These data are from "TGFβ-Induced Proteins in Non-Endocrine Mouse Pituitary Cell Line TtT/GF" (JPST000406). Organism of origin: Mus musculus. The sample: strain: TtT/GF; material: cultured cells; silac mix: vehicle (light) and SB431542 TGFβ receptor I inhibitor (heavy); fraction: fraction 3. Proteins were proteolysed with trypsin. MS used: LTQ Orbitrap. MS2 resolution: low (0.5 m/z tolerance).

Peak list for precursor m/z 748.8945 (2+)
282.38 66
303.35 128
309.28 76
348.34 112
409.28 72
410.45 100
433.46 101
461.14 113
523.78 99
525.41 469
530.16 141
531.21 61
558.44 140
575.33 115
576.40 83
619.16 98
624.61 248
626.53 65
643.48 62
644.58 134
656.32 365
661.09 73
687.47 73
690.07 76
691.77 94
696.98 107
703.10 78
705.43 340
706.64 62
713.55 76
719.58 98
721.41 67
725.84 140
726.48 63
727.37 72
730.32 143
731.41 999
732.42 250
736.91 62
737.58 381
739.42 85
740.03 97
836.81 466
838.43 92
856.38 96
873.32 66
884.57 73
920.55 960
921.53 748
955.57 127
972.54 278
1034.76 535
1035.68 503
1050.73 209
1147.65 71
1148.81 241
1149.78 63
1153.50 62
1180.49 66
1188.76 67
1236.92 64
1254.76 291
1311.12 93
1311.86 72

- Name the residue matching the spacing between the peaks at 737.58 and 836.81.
  For a gap of 99.23, the match is valine (V), with residue mass 99.07.

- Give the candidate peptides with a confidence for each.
  NQGFDVVLVDTAGR(+6) (firm)

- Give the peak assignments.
  b3-H2O (282.38), y3 (309.28), y4 (410.45), y5 (525.41), y12-H2O^2 (619.16), y6 (624.61), b6-H2O (643.48), y7-H2O (719.58), y7 (737.58), precursor-H2O^2 (740.03), y8 (836.81), b9-NH3 (955.57), b9 (972.54), y10 (1050.73), b11 (1188.76), y12-H2O (1236.92), y12 (1254.76)

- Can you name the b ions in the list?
  b9 and b11.